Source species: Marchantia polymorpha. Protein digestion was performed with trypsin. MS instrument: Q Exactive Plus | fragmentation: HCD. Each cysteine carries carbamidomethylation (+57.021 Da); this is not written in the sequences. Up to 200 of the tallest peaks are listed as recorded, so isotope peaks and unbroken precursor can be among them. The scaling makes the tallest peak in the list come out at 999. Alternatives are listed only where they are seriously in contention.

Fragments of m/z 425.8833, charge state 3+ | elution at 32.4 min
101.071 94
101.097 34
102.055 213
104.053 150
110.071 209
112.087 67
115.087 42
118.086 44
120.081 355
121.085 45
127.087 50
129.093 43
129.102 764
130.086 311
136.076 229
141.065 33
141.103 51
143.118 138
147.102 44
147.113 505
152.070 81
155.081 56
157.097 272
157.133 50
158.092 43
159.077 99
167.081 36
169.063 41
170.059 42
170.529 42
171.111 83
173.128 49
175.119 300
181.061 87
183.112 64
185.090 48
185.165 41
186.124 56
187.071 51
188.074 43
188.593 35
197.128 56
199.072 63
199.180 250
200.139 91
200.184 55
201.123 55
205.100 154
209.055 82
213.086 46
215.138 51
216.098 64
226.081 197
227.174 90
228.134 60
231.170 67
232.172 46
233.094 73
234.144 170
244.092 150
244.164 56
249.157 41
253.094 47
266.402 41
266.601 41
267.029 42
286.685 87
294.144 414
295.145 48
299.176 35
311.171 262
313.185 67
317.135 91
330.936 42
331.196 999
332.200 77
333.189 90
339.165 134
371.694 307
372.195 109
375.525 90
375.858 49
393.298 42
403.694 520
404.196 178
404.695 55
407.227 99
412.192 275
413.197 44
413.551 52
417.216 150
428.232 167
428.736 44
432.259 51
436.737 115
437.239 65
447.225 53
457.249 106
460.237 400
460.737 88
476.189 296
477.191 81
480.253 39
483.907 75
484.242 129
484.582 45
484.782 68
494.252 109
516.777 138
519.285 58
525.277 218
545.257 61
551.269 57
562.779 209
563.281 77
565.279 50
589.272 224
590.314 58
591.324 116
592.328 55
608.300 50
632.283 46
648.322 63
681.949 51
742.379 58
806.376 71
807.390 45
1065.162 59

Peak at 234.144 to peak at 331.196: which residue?
The residue mass of proline (P) is 97.053, which matches the gap of 97.052.

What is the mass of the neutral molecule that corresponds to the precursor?
Taking the proton mass 1.00728 off the m/z and then multiplying by 3 gives 1274.628 Da.

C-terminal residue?
K (lysine).

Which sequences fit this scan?
ENILGM(ox)RDPSK (0.99)

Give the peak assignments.
331.196 [y3], 129.102 [y1-H2O], 403.694 [y7++], 147.113 [y1], 460.237 [y8++], 130.086 [y1-NH3], 371.694 [y7-CH4SO++], 476.189 [internal GM(ox)RD], 157.097 [y3-H2O++], 102.055 [a1], 226.081 [b2-H2O], 404.196 [y7++ iso1], 234.144 [y2], 104.053 [M immonium], 244.092 [b2], 516.777 [y9++], 339.165 [b3-H2O], 372.195 [y7-CH4SO++ iso1], 460.737 [y8++ iso1], 477.191 [internal GM(ox)RD iso1], 332.200 [y3 iso1], 806.376 [y7], 484.782 [y9-CH4SO++], 112.087 [R-NH3 immonium], 313.185 [y3-H2O], 216.098 [a2], 742.379 [y7-CH4SO], 404.695 [y7++ iso2]

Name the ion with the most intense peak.
The peak at m/z 331.196 is the ion y3, which here means the last 3 residues (PSK), charge 1+.

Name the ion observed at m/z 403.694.
m/z 403.694 is due to y7++, that is, the last 7 residues (GMRDPSK), charge 2+.

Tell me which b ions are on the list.
b2.